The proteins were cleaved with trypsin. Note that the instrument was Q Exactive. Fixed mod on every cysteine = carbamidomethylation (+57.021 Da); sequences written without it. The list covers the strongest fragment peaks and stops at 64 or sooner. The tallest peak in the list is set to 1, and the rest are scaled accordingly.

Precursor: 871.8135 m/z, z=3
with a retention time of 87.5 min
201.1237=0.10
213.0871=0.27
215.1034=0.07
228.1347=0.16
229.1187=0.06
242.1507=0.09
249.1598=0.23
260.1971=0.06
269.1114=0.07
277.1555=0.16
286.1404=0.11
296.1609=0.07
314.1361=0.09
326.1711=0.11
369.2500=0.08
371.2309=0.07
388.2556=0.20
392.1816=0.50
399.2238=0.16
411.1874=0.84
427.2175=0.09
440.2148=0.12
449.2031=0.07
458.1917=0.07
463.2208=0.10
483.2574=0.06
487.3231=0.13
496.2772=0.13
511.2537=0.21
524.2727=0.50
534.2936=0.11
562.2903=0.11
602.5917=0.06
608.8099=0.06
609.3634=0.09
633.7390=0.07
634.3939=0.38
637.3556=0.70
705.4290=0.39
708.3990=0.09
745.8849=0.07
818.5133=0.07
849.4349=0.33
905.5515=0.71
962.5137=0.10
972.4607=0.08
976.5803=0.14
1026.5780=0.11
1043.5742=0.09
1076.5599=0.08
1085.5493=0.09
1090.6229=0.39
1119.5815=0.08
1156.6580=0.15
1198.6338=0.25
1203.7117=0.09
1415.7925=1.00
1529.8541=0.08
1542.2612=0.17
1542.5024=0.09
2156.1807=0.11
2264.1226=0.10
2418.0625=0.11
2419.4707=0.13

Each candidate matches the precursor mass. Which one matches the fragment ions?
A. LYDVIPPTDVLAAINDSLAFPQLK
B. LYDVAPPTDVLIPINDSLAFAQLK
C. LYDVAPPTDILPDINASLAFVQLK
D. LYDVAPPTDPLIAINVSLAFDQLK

C; LYDVAPPTDILPDINASLAFVQLK. How many b and y ions match? 4 for A, 7 for B, 19 for C and 7 for D.

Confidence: secure, 99%
Peaks accounted for:
int. SL	201.12
int. PD	213.09
int. DV	215.10
int. IN	228.13
int. DI	229.12
int. QL	242.15
a2+	249.16
y2+	260.20
b2+	277.16
int. DVA	286.14
int. PPT	296.16
int. PTD	314.14
int. LPD	326.17
y3-NH3+	371.23
y3+	388.26
b3+	392.18
int. PPTD	411.19
int. PTDI	427.22
int. PDIN	440.21
int. YDVA	449.20
y4+	487.32
int. PDINA	511.25
int. PPTDI	524.27
a5+	534.29
b5+	562.29
y5+	634.39
int. PPTDIL	637.36
y6+	705.43
y13++	708.40
y7+	818.51
y8+	905.55
b9+	972.46
y9+	976.58
y19++	1026.58
b10+	1085.55
y10+	1090.62
b11+	1198.63
y11+	1203.71
y13+	1415.79